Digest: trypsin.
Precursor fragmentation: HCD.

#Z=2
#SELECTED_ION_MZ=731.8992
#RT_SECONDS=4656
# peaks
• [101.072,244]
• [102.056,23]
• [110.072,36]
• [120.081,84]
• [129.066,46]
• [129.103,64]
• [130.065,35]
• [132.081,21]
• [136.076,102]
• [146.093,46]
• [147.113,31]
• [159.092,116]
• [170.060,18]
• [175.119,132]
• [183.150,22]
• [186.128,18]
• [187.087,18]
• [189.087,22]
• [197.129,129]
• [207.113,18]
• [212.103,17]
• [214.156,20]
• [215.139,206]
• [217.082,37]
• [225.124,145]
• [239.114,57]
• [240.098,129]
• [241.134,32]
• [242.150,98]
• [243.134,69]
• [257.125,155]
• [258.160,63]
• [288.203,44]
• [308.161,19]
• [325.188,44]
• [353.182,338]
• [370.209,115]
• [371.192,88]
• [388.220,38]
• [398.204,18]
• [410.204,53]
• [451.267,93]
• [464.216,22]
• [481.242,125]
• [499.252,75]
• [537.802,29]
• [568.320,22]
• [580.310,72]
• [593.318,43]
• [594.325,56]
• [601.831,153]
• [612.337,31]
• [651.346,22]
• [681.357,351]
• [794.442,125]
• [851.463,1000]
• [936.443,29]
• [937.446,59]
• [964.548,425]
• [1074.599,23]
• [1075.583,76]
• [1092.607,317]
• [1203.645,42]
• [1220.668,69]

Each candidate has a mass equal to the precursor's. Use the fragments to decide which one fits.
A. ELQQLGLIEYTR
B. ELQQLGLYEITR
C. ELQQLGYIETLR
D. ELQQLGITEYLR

D. Looking at matched b and y ions, we get 11 for A, 11 for B, 11 for C and 14 for D.

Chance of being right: 99%
Marked peaks: 175.12 = y1; 288.20 = y2; 451.27 = y3; 580.31 = y4; 681.36 = y5; 794.44 = y6; 851.46 = y7; 964.55 = y8; 1092.61 = y9; 1220.67 = y10; 243.13 = b2; 371.19 = b3; 499.25 = b4; 612.34 = b5; 1074.60 = y9-18; 1075.58 = y9-17; 537.80 = y9-18(2+); 1203.65 = y10-17; 601.83 = y10-18(2+); 225.12 = b2-18; 353.18 = b3-18; 481.24 = b4-18; 594.33 = b5-18; 651.35 = b6-18; 102.06 = a1; 215.14 = a2; 214.16 = int LQ-28; 242.15 = int LQ; 257.13 = int QQ; 370.21 = int LQQ; 101.07 = imm Q; 136.08 = imm Y